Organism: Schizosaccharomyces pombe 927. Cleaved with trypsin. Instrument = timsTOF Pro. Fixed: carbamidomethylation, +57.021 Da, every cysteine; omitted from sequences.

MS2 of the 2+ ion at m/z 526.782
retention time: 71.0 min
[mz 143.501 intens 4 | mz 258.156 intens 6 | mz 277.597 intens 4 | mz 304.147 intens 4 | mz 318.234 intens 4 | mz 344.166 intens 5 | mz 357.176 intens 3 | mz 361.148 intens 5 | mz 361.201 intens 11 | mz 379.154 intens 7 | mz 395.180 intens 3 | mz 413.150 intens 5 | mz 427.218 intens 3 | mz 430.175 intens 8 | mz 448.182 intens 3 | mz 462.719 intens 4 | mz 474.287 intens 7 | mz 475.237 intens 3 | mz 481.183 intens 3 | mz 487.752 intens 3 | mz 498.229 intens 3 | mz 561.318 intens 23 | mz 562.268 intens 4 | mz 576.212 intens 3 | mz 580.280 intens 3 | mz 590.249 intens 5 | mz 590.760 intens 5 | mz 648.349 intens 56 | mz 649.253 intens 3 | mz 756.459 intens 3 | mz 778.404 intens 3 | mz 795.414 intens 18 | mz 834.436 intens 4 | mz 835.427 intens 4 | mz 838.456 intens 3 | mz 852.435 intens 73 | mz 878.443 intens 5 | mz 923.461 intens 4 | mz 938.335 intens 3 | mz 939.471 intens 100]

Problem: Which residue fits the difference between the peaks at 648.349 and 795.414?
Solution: The distance between the peaks is 147.065, which fits the residue mass of phenylalanine (F), 147.068.

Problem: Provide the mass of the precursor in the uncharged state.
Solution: 1051.549 Da, the result of (m/z minus 1.00728) times 2.

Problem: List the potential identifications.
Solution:
#1 ISGFSSIWR 99%

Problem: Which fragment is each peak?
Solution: 939.471: y8, 852.435: y7, 648.349: y5, 561.318: y4, 795.414: y6, 361.201: y2, 474.287: y3, 344.166: y2-NH3, 878.443: b8, 834.436: y7-H2O

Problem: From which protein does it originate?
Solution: Uncharacterized membrane protein C14C4.07 (SPAC14C4.07, O13714), residues 350 to 358.

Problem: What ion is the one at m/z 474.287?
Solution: Peak m/z 474.287 -> y3: the last 3 residues (IWR), charge 1+.

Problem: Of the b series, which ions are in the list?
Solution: b8.